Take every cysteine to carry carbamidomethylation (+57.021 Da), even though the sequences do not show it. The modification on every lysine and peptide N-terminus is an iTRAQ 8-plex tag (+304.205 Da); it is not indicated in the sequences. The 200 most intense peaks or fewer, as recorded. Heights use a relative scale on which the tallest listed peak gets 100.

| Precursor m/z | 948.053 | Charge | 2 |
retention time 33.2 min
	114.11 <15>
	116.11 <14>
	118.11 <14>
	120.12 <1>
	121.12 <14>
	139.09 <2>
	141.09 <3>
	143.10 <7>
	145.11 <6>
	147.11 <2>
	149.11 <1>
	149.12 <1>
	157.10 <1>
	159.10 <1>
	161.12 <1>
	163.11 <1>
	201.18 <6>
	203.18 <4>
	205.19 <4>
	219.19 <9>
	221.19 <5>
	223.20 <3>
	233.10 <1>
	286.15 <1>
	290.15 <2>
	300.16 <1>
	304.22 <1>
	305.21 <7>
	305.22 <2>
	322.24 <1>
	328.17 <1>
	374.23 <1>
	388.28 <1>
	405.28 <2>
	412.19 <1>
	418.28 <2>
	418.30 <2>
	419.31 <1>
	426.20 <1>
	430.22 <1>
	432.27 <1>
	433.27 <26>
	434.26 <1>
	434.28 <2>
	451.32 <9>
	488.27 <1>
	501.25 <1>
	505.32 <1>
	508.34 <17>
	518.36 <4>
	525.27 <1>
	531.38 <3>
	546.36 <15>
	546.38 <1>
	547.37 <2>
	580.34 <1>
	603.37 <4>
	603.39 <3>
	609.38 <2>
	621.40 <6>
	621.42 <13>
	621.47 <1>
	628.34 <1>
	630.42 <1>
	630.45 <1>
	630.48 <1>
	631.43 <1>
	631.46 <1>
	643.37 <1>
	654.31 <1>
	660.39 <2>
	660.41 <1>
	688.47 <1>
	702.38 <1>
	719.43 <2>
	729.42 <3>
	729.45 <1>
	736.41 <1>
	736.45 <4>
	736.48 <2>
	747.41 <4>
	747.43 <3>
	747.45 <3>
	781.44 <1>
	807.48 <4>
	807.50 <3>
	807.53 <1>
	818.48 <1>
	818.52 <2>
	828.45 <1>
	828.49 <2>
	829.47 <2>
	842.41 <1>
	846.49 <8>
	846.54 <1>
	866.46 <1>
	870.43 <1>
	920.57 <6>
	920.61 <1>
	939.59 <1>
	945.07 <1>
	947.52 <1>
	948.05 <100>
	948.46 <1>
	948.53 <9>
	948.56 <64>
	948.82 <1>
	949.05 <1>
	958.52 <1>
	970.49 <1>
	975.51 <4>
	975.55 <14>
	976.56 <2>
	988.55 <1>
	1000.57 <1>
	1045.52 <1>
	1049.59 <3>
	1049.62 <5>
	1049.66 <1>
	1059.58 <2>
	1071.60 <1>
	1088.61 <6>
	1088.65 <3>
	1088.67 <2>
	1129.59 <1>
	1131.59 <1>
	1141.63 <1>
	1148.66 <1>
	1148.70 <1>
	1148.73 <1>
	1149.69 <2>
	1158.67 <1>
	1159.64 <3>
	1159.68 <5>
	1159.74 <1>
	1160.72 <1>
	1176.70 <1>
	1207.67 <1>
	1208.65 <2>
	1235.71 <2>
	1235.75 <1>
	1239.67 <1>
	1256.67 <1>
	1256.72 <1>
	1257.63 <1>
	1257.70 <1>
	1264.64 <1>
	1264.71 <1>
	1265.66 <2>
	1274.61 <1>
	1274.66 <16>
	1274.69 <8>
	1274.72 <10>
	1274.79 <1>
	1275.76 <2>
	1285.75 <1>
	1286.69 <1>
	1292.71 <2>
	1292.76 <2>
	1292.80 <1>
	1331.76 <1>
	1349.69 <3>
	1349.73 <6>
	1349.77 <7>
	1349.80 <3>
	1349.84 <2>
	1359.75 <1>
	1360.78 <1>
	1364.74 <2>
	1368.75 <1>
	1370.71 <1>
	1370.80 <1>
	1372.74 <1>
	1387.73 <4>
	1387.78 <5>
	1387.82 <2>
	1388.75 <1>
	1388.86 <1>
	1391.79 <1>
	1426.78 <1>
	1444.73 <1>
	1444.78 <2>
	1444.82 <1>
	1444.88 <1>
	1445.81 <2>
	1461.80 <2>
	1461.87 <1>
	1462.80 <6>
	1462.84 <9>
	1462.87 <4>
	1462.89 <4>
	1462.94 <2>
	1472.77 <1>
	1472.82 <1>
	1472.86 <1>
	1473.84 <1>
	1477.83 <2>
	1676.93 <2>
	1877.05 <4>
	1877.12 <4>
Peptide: QLGGSVELADIGK - 0.99
Modified residues: only the fixed ones
Monoisotopic mass: 1894.0985 Da
Share of listed intensity explained: 61%
Bond coverage: 12 of 12
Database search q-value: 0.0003
Identified fragments: 948.05: parent^2; 948.56: parent^2 iso1; 433.27: b1; 508.34: y2; 546.36: b2; 114.11: reporter; 121.12: reporter; 118.11: reporter; 975.55: b7; 116.11: reporter; 621.42: y3; 1274.72: y10-18; 451.32: y1; 1462.84: y12; 1274.69: b10; 846.49: b6; 1349.77: y11; 305.21: cleaved tag; 920.57: y6; 1088.61: b8; 1049.62: y7; 1387.78: b11; 1159.68: b9; 603.37: b3; 736.45: y4; 807.48: y5; 518.36: a2; 747.43: b5; 729.42: b5-18; 1445.81: y12-17; 1444.78: b12; 405.28: a1; 660.39: b4; 828.49: b6-18; 1292.71: y10; 829.47: b6-17; 434.28: b1 iso1; 719.43: y4-17; 976.56: b7 iso1; 1235.71: y9; 1444.82: y12-18; 949.05: parent^2 iso2; 958.52: b7-17; 1141.63: b9-18; 1148.70: y8; 1256.67: b10-18; 1331.76: y11-18; 1071.60: b8-17; 1426.78: b12-18; 120.12: reporter; 643.37: b4-17

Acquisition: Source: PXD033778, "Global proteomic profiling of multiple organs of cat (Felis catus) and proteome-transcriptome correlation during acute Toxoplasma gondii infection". The material is from Felis catus. Conditions of this sample: time: 7 days post-infection. The protease here was trypsin. Note that the instrument was TripleTOF 5600.